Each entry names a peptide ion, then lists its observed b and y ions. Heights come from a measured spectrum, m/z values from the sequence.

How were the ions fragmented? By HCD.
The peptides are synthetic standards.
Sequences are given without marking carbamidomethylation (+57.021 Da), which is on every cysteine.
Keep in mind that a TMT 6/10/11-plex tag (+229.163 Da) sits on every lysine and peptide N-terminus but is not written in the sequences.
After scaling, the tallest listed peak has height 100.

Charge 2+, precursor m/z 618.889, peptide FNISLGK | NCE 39
{376.276, 33} y1; {377.239, 71} b1; {433.297, 86} y2; {491.282, 98} b2; {546.381, 43} y3;
{604.366, 50} b3; {633.413, 100} y4; {691.398, 43} b4; {746.497, 25} y5; {804.482, 18} b5;
{860.540, 38} y6

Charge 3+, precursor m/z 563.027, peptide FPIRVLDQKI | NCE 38
{372.242, 15} b4^2; {377.239, 40} b1; {489.360, 15} y2; {535.832, 100} b7^2; {587.375, 10} b3;
{617.418, 60} y3; {655.922, 40} y9^2; {732.445, 20} y4; {845.529, 10} y5; {944.598, 10} y6

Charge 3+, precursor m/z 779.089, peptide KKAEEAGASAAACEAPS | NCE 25
{203.103, 86} y2; {274.140, 10} y3; {563.213, 1} y5; {736.956, 2} b8^2; {780.472, 2} b9^2;
{815.990, 5} b10^2; {851.509, 10} b11^2; {887.027, 18} b12^2; {967.043, 7} b13^2; {1031.564, 25} b14^2;
{1067.083, 100} b15^2

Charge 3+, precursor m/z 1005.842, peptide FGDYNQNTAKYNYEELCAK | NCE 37
{376.276, 47} y1; {377.239, 19} b1; {434.260, 10} b2; {447.313, 27} y2; {549.287, 100} b3;
{607.344, 42} y3; {712.350, 11} b4; {720.428, 26} y4; {799.422, 34} b10^2; {826.393, 19} b5;
{849.470, 20} y5; {880.954, 8} b11^2; {888.474, 6} y10^2; {923.992, 13} y11^2; {937.976, 15} b12^2;
{954.452, 12} b6; {974.516, 10} y12^2; {978.513, 18} y6; {1019.507, 4} b13^2; {1031.538, 5} y13^2;
{1068.495, 12} b7; {1084.028, 9} b14^2; {1095.567, 3} y14^2; {1141.576, 15} y7; {1148.550, 15} b15^2;
{1169.542, 9} b8; {1234.120, 5} y16^2; {1240.580, 7} b9; {1255.619, 11} y8; {1320.144, 5} y18^2;
{1320.626, 3} b18^2; {1418.682, 10} y9

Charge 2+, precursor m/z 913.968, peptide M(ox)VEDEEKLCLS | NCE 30
{377.206, 21} b1; {476.274, 8} b2; {605.317, 9} b3; {668.347, 19} b7^2; {720.344, 23} b4;
{724.889, 23} b8^2; {804.904, 52} b9^2; {849.507, 27} y5; {861.446, 100} b10^2; {978.549, 11} y6;
{1107.592, 50} y7; {1222.619, 18} y8; {1351.661, 19} y9; {1450.730, 22} y10; {1608.801, 22} b9

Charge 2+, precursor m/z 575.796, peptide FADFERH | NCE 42
{156.077, 44} y1; {312.178, 10} y2; {377.239, 16} b1; {448.276, 14} b2; {498.261, 5} b6^2;
{563.303, 100} b3; {588.289, 18} y4; {703.316, 3} y5; {710.371, 21} b4; {774.353, 3} y6;
{839.414, 19} b5

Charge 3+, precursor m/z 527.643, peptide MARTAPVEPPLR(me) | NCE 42
{189.135, 78} y1; {200.139, 1} y3^2; {248.666, 6} y4^2; {294.678, 45} b3^2; {302.219, 5} y2;
{313.187, 9} y5^2; {345.202, 9} b4^2; {361.211, 12} b1; {380.720, 19} b5^2; {399.271, 15} y3;
{411.248, 3} y7^2; {429.247, 13} b6^2; {432.248, 11} b2; {478.781, 29} b7^2; {496.324, 100} y4;
{543.302, 83} b8^2; {588.349, 1} b3; {591.829, 30} b9^2; {610.859, 16} y11^2; {625.367, 14} y5;
{640.355, 5} b10^2; {689.397, 1} b4; {696.897, 2} b11^2; {724.435, 8} y6; {760.434, 8} b5;
{821.488, 15} y7; {892.525, 4} y8; {956.555, 1} b7; {993.573, 3} y9; {1085.598, 5} b8

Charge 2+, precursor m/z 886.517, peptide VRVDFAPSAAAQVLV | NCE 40
{118.086, 2} y1; {231.170, 12} y2; {329.239, 4} b1; {330.239, 1} y3; {485.340, 6} b2;
{507.800, 16} b7^2; {551.316, 64} b8^2; {584.408, 3} b3; {586.835, 90} b9^2; {600.372, 2} y6;
{622.353, 100} b10^2; {657.872, 41} b11^2; {699.435, 38} b4; {721.901, 18} b12^2; {722.401, 24} y14^2;
{846.503, 8} b5; {917.541, 22} b6; {1101.625, 7} b8; {1172.662, 7} b9; {1243.700, 8} b10;
{1314.737, 14} b11; {1442.795, 4} b12; {1443.795, 6} y14

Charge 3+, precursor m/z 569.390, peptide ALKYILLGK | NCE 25
{301.207, 5} b1; {376.276, 4} y1; {386.278, 10} b3^2; {386.778, 4} y5^2; {433.297, 41} y2;
{467.810, 29} b4^2; {468.310, 13} y6^2; {524.352, 100} b5^2; {546.381, 45} y3; {580.894, 81} b6^2;
{637.436, 73} b7^2; {646.939, 5} y7^2; {659.465, 48} y4; {703.481, 13} y8^2; {772.549, 9} y5

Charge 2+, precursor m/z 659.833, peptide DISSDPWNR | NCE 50
{175.119, 76} y1; {289.162, 13} y2; {345.197, 100} b1; {458.281, 21} b2; {475.241, 5} y3;
{545.313, 16} b3; {572.294, 52} y4; {632.345, 7} b4; {747.372, 30} b5

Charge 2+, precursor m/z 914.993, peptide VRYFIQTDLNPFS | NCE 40
{253.118, 16} y2; {329.239, 14} b1; {350.171, 17} y3; {485.340, 8} b2; {518.811, 15} b6^2;
{569.335, 6} b7^2; {626.848, 100} b8^2; {683.390, 9} b9^2; {740.411, 14} b10^2; {908.556, 5} b5;
{1137.662, 3} b7; {1252.689, 30} b8; {1479.816, 5} b10

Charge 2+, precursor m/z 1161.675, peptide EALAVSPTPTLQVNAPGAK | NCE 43
{359.213, 48} b1; {376.276, 21} y1; {430.250, 75} b2; {447.313, 7} y2; {504.334, 7} y3;
{543.334, 86} b3; {601.387, 82} y4; {614.371, 100} b4; {672.424, 16} y5; {713.440, 36} b5;
{786.467, 9} y6; {800.472, 21} b6; {885.536, 4} y7; {897.524, 1} b7; {998.572, 5} b8;
{1013.594, 2} y8; {1196.672, 2} b10; {1324.779, 2} y11

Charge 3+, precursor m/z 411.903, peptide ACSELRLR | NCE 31
{175.119, 33} y1; {222.656, 2} y3^2; {279.198, 100} y4^2; {288.203, 15} y2; {301.207, 10} b1;
{444.304, 2} y3; {461.238, 18} b2; {467.250, 9} y7^2; {473.753, 16} b6^2; {548.270, 18} b3;
{557.388, 2} y4; {677.313, 36} b4; {773.463, 1} y6; {790.397, 1} b5; {933.493, 1} y7